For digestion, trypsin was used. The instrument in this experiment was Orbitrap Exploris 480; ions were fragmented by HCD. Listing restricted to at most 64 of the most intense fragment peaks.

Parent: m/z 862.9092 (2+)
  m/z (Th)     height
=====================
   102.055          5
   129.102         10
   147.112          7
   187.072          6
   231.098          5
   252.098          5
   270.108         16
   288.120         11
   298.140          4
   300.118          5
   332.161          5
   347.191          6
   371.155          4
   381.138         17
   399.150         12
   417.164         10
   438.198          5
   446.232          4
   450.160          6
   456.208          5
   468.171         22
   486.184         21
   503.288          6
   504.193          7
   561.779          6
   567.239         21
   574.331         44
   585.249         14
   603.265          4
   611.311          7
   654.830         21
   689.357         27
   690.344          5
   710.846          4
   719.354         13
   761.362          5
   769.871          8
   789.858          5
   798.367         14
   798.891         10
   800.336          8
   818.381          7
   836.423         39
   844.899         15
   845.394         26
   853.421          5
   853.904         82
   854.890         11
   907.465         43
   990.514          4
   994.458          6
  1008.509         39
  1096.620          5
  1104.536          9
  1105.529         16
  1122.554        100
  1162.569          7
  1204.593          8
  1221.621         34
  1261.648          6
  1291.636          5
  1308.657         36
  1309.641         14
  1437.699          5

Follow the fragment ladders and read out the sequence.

The 2+ precursor at m/z 862.9092 corresponds to a neutral mass of 1723.804 Da.

y series read C-terminus first; origin at water plus a proton (19.018):
y1 147.112: +128.094 = K
y3 347.191: +200.079 = possibly A + E, or C + P
y4 503.288: +156.097 = R
y5 574.331: +71.043 = A
y6 689.357: +115.026 = D
y7 836.423: +147.066 = F
y8 907.465: +71.042 = A
y9 1008.509: +101.044 = T
y10 1122.554: +114.045 = N
y11 1221.621: +99.067 = V
y12 1308.657: +87.036 = S
y13 1437.699: +129.042 = E
Last y ion to whole peptide (MH+): 287.11 = possibly T + W

For the b series, read from the N-terminus and start from a proton (1.007):
b(n) 187.072: +186.065 = possibly W, or A + D, or E + G
b(n) 288.120: +101.048 = T
b(n) 417.164: +129.044 = E
b(n) 504.193: +87.029 = S
b(n) 603.265: +99.072 = V

The steps fix <gap 186.065>TESVNTAFDAR<gap 200.079>K, where a mass stands for residues that they leave open.

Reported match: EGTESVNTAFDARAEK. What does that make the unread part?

EG weighs 186.064, for the gap of 186.065.
AE weighs 200.080, for the gap of 200.079.
Total: 1723.801 Da calculated, 1723.804 Da from the precursor.

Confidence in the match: almost certain, 99%
Interpreted peaks:
y1 147.112
y3 347.191
y4 503.288
y5 574.331
y6 689.357
y7 836.423
y8 907.465
y9 1008.509
y10 1122.554
y10^2 561.779
y11 1221.621
y11^2 611.311
y12 1308.657
y12^2 654.830
y13 1437.699
y13^2 719.354
y14^2 769.871
b2 187.072
b3 288.120
b4 417.164
b5 504.193
b6 603.265
b15^2 789.858
y1-18 129.102
y9-18 990.514
y10-18 1104.536
y10-17 1105.529
y11-17 1204.593
y12-17 1291.636
y13-17^2 710.846
y14-17^2 761.362
b3-18 270.108
b4-18 399.150
b5-18 486.184
b6-18 585.249
b8-18 800.336
a1 102.055
precursor-18^2 853.904
internal-TE 231.098